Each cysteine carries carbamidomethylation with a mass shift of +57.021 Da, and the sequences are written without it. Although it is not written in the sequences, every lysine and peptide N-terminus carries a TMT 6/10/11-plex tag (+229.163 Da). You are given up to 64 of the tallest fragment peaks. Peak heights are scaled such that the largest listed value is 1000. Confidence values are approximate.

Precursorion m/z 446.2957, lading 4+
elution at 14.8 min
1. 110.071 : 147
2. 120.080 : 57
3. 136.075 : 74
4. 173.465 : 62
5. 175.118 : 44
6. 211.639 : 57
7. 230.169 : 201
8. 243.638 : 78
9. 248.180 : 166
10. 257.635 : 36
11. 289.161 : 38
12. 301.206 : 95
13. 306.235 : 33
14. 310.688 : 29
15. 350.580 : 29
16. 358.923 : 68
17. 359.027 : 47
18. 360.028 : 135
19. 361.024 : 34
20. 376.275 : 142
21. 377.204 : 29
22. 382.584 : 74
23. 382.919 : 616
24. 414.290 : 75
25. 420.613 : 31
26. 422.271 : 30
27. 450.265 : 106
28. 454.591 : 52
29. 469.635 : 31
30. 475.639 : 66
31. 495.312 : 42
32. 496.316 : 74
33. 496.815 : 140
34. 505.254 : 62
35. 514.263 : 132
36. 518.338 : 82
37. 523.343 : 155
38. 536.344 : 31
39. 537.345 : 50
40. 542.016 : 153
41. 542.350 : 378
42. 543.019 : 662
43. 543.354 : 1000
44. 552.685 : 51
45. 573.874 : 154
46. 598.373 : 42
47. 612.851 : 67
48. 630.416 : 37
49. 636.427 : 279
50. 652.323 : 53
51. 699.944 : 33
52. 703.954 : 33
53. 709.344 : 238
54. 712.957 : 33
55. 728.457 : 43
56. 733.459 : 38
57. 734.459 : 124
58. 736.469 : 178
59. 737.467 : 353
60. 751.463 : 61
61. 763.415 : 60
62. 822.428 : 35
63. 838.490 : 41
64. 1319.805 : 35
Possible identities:
1. KKSDIFK: 99%
Formula: C72[13C]16H148N14[15N]4O19; Calculated mass: 1781.1586 Da; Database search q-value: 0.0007; Protein: acetylornithine transaminase (CTHT_0015760, G0S227); Precursor neutral mass: 1781.154 Da; Stretches of unproven order: S3-D4
Fragment annotation:
376.28 y1 +K
523.34 y2 +F
636.43 y3 +I
838.49 y5 +SD
598.37 y6 2+ +K
573.87 b4 2+
382.92 b4 3+
630.42 b5 2+ +I
420.61 b5 3+
703.95 b6 2+ +F
469.64 b6 3+
120.08 immonium F
230.17 cleaved tag
Probably mixed in: M[Oxidation]HLGFAQMR [z=3] - y1 175.12, y4 505.25, b2 514.26, y5 652.32, y6 709.34, y7 822.43

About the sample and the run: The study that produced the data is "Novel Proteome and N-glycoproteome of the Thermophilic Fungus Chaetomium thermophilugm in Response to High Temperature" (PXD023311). Taxon: Thermochaetoides thermophila. Sample details: strain: CGMCC 3.17990; material: mycelium; medium: CCM medium; time: 3 days growth; temperature: 30, 50 and 55 °C mixed in one TMT set; fraction: 8. Proteins were digested with trypsin. Instrument: Q Exactive Plus (fragmentation by HCD).